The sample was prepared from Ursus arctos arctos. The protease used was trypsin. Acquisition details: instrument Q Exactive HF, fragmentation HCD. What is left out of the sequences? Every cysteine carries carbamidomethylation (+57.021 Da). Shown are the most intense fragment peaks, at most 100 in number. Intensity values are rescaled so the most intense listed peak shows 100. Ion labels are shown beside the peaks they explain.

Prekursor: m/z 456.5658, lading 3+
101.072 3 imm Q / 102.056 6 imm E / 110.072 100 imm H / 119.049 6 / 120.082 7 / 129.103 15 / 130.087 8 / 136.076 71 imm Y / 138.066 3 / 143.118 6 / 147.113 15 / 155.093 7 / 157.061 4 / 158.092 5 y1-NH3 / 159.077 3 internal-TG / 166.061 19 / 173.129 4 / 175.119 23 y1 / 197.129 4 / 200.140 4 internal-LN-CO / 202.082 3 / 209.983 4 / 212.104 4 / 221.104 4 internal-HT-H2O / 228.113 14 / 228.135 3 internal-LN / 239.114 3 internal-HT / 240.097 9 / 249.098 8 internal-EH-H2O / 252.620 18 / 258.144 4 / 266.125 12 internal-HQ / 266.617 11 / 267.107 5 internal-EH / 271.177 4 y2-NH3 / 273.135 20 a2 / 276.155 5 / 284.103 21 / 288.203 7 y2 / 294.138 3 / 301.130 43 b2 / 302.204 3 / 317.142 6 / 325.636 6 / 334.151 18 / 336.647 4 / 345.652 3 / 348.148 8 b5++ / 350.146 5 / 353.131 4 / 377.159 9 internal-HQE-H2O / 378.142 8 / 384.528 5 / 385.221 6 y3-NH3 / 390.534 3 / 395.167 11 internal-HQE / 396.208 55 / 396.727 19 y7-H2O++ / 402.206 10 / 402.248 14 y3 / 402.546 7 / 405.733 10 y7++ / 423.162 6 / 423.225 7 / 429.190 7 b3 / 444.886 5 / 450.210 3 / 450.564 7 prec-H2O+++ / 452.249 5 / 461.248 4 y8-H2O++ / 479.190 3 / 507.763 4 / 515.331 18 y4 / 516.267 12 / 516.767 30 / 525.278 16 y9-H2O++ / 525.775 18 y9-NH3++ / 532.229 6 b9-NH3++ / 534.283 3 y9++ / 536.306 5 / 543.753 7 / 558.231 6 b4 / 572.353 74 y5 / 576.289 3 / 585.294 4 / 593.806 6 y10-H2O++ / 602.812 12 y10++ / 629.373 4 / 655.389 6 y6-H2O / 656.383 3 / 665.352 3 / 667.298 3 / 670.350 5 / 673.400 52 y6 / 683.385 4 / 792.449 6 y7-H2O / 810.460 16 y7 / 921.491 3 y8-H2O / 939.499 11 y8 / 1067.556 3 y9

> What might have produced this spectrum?
- YHQEHTGLNLR, 0.99

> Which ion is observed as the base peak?
The peak at m/z 110.072 belongs to imm H, i.e. the immonium ion of histidine.